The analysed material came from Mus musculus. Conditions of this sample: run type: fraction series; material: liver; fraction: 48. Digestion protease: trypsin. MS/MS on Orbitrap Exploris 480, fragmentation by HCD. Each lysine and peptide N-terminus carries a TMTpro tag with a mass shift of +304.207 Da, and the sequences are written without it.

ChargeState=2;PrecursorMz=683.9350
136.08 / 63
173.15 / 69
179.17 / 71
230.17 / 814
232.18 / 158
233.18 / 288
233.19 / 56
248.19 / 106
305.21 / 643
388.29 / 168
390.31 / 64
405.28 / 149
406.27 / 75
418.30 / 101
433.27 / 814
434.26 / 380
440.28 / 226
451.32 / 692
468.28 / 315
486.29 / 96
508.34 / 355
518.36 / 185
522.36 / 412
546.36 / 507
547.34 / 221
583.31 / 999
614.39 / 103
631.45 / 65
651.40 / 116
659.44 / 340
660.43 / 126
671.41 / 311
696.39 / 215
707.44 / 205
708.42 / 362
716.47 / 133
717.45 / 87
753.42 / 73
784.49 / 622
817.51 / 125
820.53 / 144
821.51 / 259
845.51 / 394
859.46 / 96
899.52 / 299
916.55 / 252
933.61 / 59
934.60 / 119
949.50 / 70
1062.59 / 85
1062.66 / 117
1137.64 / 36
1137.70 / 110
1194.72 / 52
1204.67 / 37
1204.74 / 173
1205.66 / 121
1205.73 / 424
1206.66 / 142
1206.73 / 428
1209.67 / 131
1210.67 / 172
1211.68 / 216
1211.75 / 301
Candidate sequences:
* ELVAQAK [90%]
Mods: only the fixed ones; Error: +5.7 ppm; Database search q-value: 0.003; Taxon: Mus musculus; Precursor neutral mass: 1365.855 Da; Stretches of unproven order: V3-A4
Fragment matches:
136.08 / 63 "none"
173.15 / 69 "none"
179.17 / 71 "none"
230.17 / 814 "none"
232.18 / 158 "none"
233.18 / 288 "none"
233.19 / 56 "none"
248.19 / 106 "none"
305.21 / 643 "tag ion"
388.29 / 168 "none"
390.31 / 64 "none"
405.28 / 149 "none"
406.27 / 75 "a(1)+"
418.30 / 101 "none"
433.27 / 814 "none"
434.26 / 380 "b(1)+"
440.28 / 226 "none"
451.32 / 692 "y(1)+"
468.28 / 315 "none"
486.29 / 96 "none"
508.34 / 355 "none"
518.36 / 185 "none"
522.36 / 412 "y(2)+"
546.36 / 507 "none"
547.34 / 221 "b(2)+"
583.31 / 999 "none"
614.39 / 103 "none"
631.45 / 65 "none"
651.40 / 116 "none"
659.44 / 340 "none"
660.43 / 126 "none"
671.41 / 311 "none"
696.39 / 215 "none"
707.44 / 205 "none"
708.42 / 362 "none"
716.47 / 133 "none"
717.45 / 87 "b(4)+"
753.42 / 73 "none"
784.49 / 622 "none"
817.51 / 125 "a(5)+"
820.53 / 144 "y(5)+"
821.51 / 259 "none"
845.51 / 394 "b(5)+"
859.46 / 96 "none"
899.52 / 299 "b(6)-NH3+"
916.55 / 252 "b(6)+"
933.61 / 59 "y(6)+"
934.60 / 119 "none"
949.50 / 70 "none"
1062.59 / 85 "none"
1062.66 / 117 "none"
1137.64 / 36 "none"
1137.70 / 110 "none"
1194.72 / 52 "none"
1204.67 / 37 "none"
1204.74 / 173 "none"
1205.66 / 121 "none"
1205.73 / 424 "none"
1206.66 / 142 "none"
1206.73 / 428 "none"
1209.67 / 131 "none"
1210.67 / 172 "none"
1211.68 / 216 "none"
1211.75 / 301 "none"